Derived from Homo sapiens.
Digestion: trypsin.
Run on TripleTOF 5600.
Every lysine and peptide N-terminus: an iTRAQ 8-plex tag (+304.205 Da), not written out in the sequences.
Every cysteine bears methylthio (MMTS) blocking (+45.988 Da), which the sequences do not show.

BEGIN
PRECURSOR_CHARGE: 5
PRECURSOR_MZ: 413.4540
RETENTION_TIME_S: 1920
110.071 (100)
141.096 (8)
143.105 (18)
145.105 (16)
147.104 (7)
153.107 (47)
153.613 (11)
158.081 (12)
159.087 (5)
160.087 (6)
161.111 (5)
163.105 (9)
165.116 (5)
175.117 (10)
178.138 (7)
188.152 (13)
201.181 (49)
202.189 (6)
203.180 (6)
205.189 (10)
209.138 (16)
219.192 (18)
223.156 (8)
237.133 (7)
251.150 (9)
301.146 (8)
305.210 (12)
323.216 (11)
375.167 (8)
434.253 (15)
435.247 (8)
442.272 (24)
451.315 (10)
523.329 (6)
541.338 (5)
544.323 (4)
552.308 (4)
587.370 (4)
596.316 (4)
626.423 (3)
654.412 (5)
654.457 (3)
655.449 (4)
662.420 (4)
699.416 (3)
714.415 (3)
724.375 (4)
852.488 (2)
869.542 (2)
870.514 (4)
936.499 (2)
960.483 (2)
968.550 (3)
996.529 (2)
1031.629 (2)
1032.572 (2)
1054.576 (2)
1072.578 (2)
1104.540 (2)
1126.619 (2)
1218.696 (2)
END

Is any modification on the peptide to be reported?
No, nothing to report.

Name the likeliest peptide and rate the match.
#1 HVLHVQLNRPNK, probability 95%

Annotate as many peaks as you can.
- 110.07: imm H
- 442.27: b(1)
- 451.32: y(1)
- 523.33: y(6) 2+
- 541.34: b(2)
- 626.42: a(3)
- 654.41: b(3)
- 662.42: y(3)

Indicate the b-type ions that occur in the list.
b1, b2 and b3.